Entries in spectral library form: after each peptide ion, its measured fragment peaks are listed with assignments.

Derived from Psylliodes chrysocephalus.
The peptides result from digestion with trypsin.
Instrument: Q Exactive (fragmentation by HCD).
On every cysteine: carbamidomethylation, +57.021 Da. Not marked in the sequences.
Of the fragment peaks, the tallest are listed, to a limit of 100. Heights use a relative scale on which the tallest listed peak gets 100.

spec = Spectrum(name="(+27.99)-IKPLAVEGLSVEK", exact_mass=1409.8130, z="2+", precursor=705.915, ms2=[(101.071,4),(102.055,2,"immonium E"),(104.053,2),(110.072,9),(120.081,20),(126.845,2),(129.102,100,"y1-18"),(130.086,7,"y1-17"),(133.043,2),(136.076,21),(136.086,2),(141.103,1),(143.118,3,"internal AV-28"),(147.113,15,"y1"),(157.134,2,"internal LA-28"),(159.092,3),(169.097,2),(171.113,2,"internal AV"),(175.119,11),(183.149,16,"internal PL-28"),(185.129,2,"internal LA"),(185.165,4),(186.124,4),(187.144,2),(197.128,2),(199.181,5),(200.139,5),(201.123,4,"internal LS"),(202.081,1),(204.086,1),(211.144,11,"internal PL"),(213.160,2),(215.139,8),(217.082,2),(219.149,2),(226.119,1),(228.134,4),(229.117,2,"internal VE"),(230.076,6),(230.116,2),(233.165,17),(235.117,2),(240.134,4),(242.150,2),(242.186,5,"a2"),(243.134,6),(244.092,2),(252.171,38,"b2-18"),(254.150,2),(258.145,7,"y2-18"),(261.160,7),(270.180,6,"b2"),(276.157,6,"y2"),(282.180,11,"internal PLA"),(288.201,4),(305.133,2),(313.189,1),(339.241,1,"a3"),(341.219,2),(367.233,8,"b3"),(375.223,2,"y3"),(381.248,4,"internal PLAV"),(447.235,2),(452.322,2,"a4"),(462.255,6,"y4"),(480.319,3,"b4"),(510.292,4,"b10-17(2+)"),(515.279,4),(551.355,4,"b5"),(567.308,2),(571.328,20,"y11(2+)"),(632.356,9,"y6"),(635.372,5,"y12(2+)"),(680.400,2),(689.410,2),(696.910,8,"precursor-18(2+)"),(697.411,8,"precursor-17(2+)"),(711.410,2),(719.373,2),(761.400,13,"y7"),(762.389,5),(767.432,2),(860.475,13,"y8"),(865.471,2),(877.517,2),(878.506,1),(881.483,2),(898.495,1),(899.509,2),(908.397,2),(931.511,22,"y9"),(981.448,4),(1021.475,2),(1044.593,9,"y10"),(1045.576,2),(1109.613,2),(1141.647,53,"y11"),(1149.611,3),(1150.604,4),(1168.601,1)])
Assignment confidence: probable

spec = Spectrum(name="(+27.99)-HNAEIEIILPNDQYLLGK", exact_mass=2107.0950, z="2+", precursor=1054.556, ms2=[(147.112,7,"y1"),(159.092,4),(166.061,9,"b1"),(175.119,6),(186.088,8,"internal NA"),(186.123,4,"y2-18"),(201.124,4),(204.087,4),(204.134,14,"y2"),(228.135,5),(252.109,6,"a2"),(257.125,11),(260.107,6),(280.104,41,"b2"),(299.172,22),(305.116,5),(313.186,5),(317.219,15,"y3"),(323.146,5,"a3"),(325.189,8,"internal LPN"),(327.130,6,"internal PND"),(330.166,4),(333.129,7,"b3-18"),(342.214,5),(351.141,44,"b3"),(363.202,6),(370.208,16),(430.301,10,"y4"),(438.271,6,"internal ILPN"),(452.190,12,"a4"),(455.190,11,"internal PNDQ"),(455.298,5),(459.225,11),(462.173,12,"b4-18"),(462.238,4),(463.160,6,"b4-17"),(476.287,5),(480.184,100,"b4"),(481.179,9),(483.293,6),(563.285,10),(565.271,9,"a5"),(568.271,4),(575.260,8,"b5-18"),(576.247,4,"b5-17"),(590.260,4),(593.268,43,"b5"),(593.367,9,"y5"),(612.373,8),(618.253,11,"internal PNDQY"),(694.319,6,"a6"),(703.348,4),(704.290,8),(714.313,4),(721.425,12,"y6"),(722.310,94,"b6"),(731.335,16,"internal PNDQYL"),(807.396,8,"a7"),(816.425,6),(817.386,8,"b7-18"),(827.394,5),(835.394,63,"b7"),(844.422,19),(896.473,6),(920.472,5),(930.475,6,"b8-18"),(941.511,9),(942.527,7),(948.479,39,"b8"),(957.507,9),(1030.509,4),(1036.514,7),(1038.562,38),(1043.558,5,"b9-18"),(1045.547,8,"precursor-18(2+)"),(1047.546,85,"y9"),(1061.565,16,"b9"),(1063.510,5),(1064.002,7),(1155.554,8),(1160.633,42,"y10"),(1201.591,6),(1202.605,7),(1268.636,4),(1273.714,32,"y11"),(1275.572,5),(1359.694,8),(1360.661,5),(1361.690,4),(1383.662,10),(1386.803,16,"y12"),(1387.781,6),(1401.704,5),(1497.797,4),(1511.604,4),(1515.841,25,"y13"),(1553.765,5),(1620.827,4),(1628.913,12,"y14"),(1757.944,5)])
Assignment confidence: probable

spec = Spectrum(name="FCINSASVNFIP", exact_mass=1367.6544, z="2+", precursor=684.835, ms2=[(101.071,5),(102.055,2),(104.053,3),(116.071,43,"y1"),(119.082,6),(120.081,100,"immonium F"),(129.102,8),(130.086,6),(136.076,13),(143.118,2),(147.113,11),(159.092,2),(165.102,5),(169.134,2),(175.119,3),(183.113,2),(183.149,5),(185.129,3),(187.108,3),(187.144,4),(195.076,5),(197.129,4),(200.140,4),(201.105,2),(201.124,3),(207.113,2),(211.144,4,"y2-18"),(212.103,4),(214.118,5),(215.139,8),(227.103,4),(228.134,5),(229.100,3),(229.155,4,"y2"),(230.078,3),(230.114,14),(231.134,3),(233.165,59),(234.123,4),(235.105,2),(243.134,2),(244.166,3),(258.109,3),(260.197,5),(261.160,29),(262.118,3),(283.143,3),(297.086,2),(301.150,3,"internal SVN"),(305.129,1),(308.106,13,"b2"),(310.212,2),(324.227,2),(326.171,2),(330.180,3),(344.197,4),(359.156,8),(362.206,5),(374.172,3),(374.239,10),(388.163,2,"internal CIN"),(421.188,4,"b3"),(431.202,6),(449.154,3),(472.244,6),(489.268,9),(494.758,4),(506.231,1),(513.317,6),(515.249,4),(535.234,4,"b4"),(545.279,1),(545.776,2),(570.762,4),(602.323,3),(619.304,4),(636.337,17),(666.344,4),(675.357,3),(693.301,3,"b6"),(720.322,4),(727.319,3),(749.419,16),(762.320,5,"b7-18"),(780.328,3,"b7"),(833.407,4),(843.375,2),(860.446,3),(861.429,2),(878.462,19),(887.498,2),(975.430,3,"b9-18"),(986.567,1),(989.505,7),(993.442,7,"b9"),(1006.530,5),(1007.507,3),(1107.568,18),(1140.510,7,"b10"),(1214.652,1)])
Assignment confidence: secure

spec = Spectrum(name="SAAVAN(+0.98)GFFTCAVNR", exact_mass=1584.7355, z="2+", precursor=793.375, ms2=[(120.081,4,"immonium F"),(129.102,5),(131.082,10,"a2"),(131.830,2),(131.843,1),(136.076,1),(139.723,2),(139.737,1),(139.834,1),(143.118,13,"internal AV-28"),(159.076,33,"b2"),(159.090,1),(171.113,10,"internal AV"),(175.119,6,"y1"),(185.092,13),(197.128,2),(201.123,1),(203.121,3),(212.103,4,"b3-18"),(230.113,100,"b3"),(240.134,2),(242.150,5,"internal AAV"),(244.092,2,"internal AN(+0.98)G"),(256.129,3),(258.145,2),(272.135,2,"y2-17"),(273.156,2),(283.140,2),(283.176,1),(284.161,5),(289.162,10,"y2"),(301.150,13),(301.187,21,"a4"),(311.171,5,"b4-18"),(313.185,2,"internal AAVA"),(320.124,3,"internal N(+0.98)GF"),(329.182,24,"b4"),(345.155,2),(354.215,2),(355.197,4),(363.165,3),(372.225,5,"a5"),(373.147,1),(382.208,4,"b5-18"),(388.229,4,"y3"),(391.159,2,"internal AN(+0.98)GF"),(400.219,6,"b5"),(459.269,5,"y4"),(488.282,1),(510.235,1),(572.274,1),(585.266,1),(593.770,1,"y10(2+)"),(602.268,1,"y5-17"),(603.305,2),(619.298,9,"y5"),(620.293,4),(621.279,2),(629.287,8,"y11(2+)"),(678.824,1,"y12(2+)"),(679.327,1,"y12(2+) M+1"),(702.331,1,"y6-18"),(720.346,17,"y6"),(734.350,2),(787.712,1),(847.442,1),(848.429,1),(862.438,1),(867.414,20,"y7"),(962.461,2),(1014.482,11,"y8"),(1071.503,22,"y9"),(1090.536,1),(1140.527,1),(1142.528,1),(1168.520,2,"y10-18"),(1169.510,4,"y10-17"),(1186.531,49,"y10"),(1239.557,5,"y11-18"),(1240.554,5,"y11-18 M+1"),(1257.568,58,"y11"),(1356.637,5,"y12"),(1427.668,1,"y13")])
Assignment confidence: secure